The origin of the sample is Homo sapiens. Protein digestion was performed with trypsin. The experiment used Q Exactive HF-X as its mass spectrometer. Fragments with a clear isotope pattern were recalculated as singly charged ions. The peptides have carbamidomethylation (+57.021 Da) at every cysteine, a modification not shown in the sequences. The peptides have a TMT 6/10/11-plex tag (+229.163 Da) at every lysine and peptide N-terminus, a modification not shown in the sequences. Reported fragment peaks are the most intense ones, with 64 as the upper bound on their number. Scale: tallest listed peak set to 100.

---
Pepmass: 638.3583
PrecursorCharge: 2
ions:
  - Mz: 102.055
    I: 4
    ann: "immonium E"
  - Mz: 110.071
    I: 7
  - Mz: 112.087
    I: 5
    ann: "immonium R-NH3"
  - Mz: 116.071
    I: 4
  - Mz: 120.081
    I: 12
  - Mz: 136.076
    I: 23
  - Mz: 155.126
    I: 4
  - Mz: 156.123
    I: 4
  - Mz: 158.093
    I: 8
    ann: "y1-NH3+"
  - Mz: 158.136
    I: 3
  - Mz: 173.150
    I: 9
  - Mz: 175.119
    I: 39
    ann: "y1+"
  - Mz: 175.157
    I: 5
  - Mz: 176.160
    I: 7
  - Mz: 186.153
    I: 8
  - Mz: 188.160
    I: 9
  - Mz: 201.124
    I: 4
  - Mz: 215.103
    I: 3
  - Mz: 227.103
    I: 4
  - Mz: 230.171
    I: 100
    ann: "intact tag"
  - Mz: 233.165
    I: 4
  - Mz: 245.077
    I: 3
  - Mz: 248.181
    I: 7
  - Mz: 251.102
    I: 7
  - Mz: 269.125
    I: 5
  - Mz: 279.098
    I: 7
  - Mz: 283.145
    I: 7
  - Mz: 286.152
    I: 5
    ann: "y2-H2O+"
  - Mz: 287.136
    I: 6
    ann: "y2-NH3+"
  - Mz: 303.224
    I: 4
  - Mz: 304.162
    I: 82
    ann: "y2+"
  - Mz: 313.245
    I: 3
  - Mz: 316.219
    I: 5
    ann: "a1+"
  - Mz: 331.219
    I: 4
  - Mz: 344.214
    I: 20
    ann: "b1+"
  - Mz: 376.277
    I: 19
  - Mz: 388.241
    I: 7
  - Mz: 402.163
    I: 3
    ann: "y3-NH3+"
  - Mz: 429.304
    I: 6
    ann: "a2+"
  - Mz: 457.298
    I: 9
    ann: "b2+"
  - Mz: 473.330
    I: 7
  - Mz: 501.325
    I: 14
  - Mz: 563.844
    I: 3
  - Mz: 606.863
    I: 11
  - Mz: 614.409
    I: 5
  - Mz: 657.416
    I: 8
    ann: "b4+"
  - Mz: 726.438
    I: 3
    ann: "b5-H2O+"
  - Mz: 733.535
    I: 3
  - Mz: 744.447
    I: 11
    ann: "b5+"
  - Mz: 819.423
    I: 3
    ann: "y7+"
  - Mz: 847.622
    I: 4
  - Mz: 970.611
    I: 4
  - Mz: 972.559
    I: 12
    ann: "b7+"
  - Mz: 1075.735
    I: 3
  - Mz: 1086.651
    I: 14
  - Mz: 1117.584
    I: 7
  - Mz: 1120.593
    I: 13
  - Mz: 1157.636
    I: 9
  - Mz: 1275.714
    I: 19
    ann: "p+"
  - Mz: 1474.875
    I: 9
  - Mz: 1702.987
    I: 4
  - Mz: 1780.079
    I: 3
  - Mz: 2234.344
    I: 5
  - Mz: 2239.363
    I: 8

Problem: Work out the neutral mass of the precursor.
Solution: Neutral mass = 2 × (m/z − 1.00728) = 1274.702 Da.

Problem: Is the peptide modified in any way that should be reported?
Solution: None to report.

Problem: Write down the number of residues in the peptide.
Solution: It has 9 residues.

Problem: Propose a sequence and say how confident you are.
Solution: NLSLSIDER
Confidence in the match: 0.99